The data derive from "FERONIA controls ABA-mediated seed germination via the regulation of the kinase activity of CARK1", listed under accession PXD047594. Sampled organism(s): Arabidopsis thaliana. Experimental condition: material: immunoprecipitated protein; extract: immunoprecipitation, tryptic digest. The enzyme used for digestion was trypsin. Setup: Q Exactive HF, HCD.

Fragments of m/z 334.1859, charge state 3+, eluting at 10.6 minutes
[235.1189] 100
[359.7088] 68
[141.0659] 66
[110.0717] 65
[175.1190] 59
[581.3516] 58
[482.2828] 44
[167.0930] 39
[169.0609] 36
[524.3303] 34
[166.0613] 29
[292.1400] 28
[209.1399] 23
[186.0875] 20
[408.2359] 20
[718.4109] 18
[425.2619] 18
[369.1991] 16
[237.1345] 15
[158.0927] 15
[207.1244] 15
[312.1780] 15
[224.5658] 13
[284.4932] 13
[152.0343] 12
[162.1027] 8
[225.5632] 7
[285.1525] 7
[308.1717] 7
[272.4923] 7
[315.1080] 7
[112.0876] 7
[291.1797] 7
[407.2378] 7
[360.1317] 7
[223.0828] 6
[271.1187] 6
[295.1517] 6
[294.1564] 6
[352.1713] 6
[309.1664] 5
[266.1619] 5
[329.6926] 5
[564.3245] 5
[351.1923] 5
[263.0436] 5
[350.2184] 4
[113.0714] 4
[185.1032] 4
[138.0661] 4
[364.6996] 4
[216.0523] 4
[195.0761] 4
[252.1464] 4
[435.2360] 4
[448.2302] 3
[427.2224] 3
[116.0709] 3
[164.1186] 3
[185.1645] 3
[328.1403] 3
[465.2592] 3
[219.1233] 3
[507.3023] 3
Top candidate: ANPHVIH(+57.02)R
Match confidence: 0.90
Mods: carbamidomethylation on H7
Monoisotopic mass: 999.5362 Da
Mass error: -0.4 ppm
Explained intensity: 62%
Bond coverage: 7 of 7
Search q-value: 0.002
Measured neutral mass: 999.536 Da
Residues whose order the peaks leave open: none
Interpreted peaks: 175.1190 y1+ | 369.1991 y2+ | 185.1032 y2++ | 482.2828 y3+ | 581.3516 y4+ | 291.1797 y4++ | 718.4109 y5+ | 359.7088 y5++ | 408.2359 y6++ | 272.4923 y6+++ | 465.2592 y7++ | 186.0875 b2+ | 352.1713 y2-NH3+ | 564.3245 y4-NH3+ | 351.1923 y5-NH3++ | 169.0609 b2-NH3+ | 158.0927 a2+ | 207.1244 int. PH-CO | 209.1399 int. HV-CO | 235.1189 int. PH | 237.1345 int. HV | 308.1717 int. IH(+57.02) | 350.2184 int. HVI | 407.2378 int. VIH(+57.02) | 448.2302 int. NPHV | 110.0717 immonium H | 112.0876 immonium R-NH3